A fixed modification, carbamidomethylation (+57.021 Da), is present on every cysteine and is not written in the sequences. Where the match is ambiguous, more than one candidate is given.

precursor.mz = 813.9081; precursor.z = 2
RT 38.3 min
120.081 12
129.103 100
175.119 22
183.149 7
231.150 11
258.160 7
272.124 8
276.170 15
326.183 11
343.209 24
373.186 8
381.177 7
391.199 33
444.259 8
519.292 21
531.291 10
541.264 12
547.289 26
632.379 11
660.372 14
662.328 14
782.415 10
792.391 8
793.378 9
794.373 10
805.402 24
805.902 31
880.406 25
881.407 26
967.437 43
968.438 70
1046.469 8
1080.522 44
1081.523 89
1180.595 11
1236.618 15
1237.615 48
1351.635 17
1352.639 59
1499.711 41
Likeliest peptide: KFDGVLSSMSMTPAR
Confidence in the match: 99%
Mods: none
Chemical formula: C69H115N19O22S2
Calculated monoisotopic mass: 1625.7905 Da
Precursor mass error: +6.8 ppm
Intensity explained: 48%
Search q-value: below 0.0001
Order taken from the database: K1-F2, G4-V5, S10-M11, P13-A14
What each peak is: 120.081 Imm-F; 175.119 y1; 258.160 b2-H2O; 272.124 DGV internal; 276.170 b2; 326.183 y3-NH3; 343.209 y3; 373.186 b3-H2O; 391.199 b3; 444.259 y4; 519.292 a5; 547.289 b5; 632.379 a6; 660.372 b6; 662.328 y6; 793.378 y7; 805.402 prec-NH3++; 805.902 prec-NH3++ iso1; 880.406 y8; 881.407 y8 iso1; 967.437 y9; 1080.522 y10; 1236.618 y12; 1351.635 y13

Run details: Source species: Burkholderia sp. H5.7(2011). Conditions of this sample: strain: SRS-46; genome: SAMN08567954; material: cells; treatment: untreated (no uranium); dose: 0 µM uranium; time: 1 day; medium: 4 M medium with 0.04% yeast extract. For digestion, trypsin was used. MS used: Q Exactive.